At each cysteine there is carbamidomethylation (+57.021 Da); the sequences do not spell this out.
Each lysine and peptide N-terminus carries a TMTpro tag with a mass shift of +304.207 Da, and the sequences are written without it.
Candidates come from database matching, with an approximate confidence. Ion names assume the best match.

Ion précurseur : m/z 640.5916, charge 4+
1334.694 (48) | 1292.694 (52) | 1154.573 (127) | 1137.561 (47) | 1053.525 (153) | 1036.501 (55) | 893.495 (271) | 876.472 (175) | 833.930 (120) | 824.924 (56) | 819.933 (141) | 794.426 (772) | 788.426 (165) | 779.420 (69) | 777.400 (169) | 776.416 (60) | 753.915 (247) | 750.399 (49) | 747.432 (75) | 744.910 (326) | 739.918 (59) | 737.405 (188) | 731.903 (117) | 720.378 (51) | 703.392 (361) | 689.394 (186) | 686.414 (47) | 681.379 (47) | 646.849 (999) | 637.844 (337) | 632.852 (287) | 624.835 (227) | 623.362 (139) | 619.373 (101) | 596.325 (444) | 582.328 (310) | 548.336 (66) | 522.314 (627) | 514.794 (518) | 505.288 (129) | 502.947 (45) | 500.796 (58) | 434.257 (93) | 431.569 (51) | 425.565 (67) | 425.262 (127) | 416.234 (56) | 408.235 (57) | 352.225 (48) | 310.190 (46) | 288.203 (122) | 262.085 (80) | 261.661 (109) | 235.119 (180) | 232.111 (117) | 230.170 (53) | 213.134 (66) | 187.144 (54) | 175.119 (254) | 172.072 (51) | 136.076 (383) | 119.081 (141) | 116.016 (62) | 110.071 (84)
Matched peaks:
mz,ion
110.071,imm. H
136.076,imm. Y
172.072,int GN
175.119,y1
213.134,y3²⁺
235.119,int PH
261.661,y4²⁺
262.085,int TC
288.203,y2
352.225,b3²⁺
408.235,y3-NH3
425.262,y3
434.257,b1
505.288,y4-NH3
514.794,b7²⁺
522.314,y4
596.325,b8²⁺
623.362,y5
637.844,b9-H2O²⁺
646.849,b9²⁺
686.414,b3-NH3
703.392,b10²⁺
720.378,y6-NH3
737.405,y6
744.910,b11-H2O²⁺
753.915,b11²⁺
776.416,y7-H2O
777.400,y7-NH3
794.426,y7
824.924,b12-H2O²⁺
833.930,b12²⁺
876.472,y8-NH3
893.495,y8
1036.501,y9-NH3
1053.525,y9
1154.573,y10
1292.694,b9
Candidate: EIRPGGNYTITCVGNTPHLR
How sure: confident
Theoretical neutral mass: 2558.3348 Da | Mass error: +1.0 ppm | Protein: Titin (TTN, Q8WZ42) | Residues: 7237-7256 | Species: Homo sapiens | Neutral mass: 2558.337 Da | Order not shown by the fragments: I2-R3, P4-N7

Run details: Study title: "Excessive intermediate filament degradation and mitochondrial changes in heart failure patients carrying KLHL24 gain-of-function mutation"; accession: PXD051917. The analysed material came from Homo sapiens. The protease here was trypsin. Instrument: Orbitrap Exploris 480, HCD.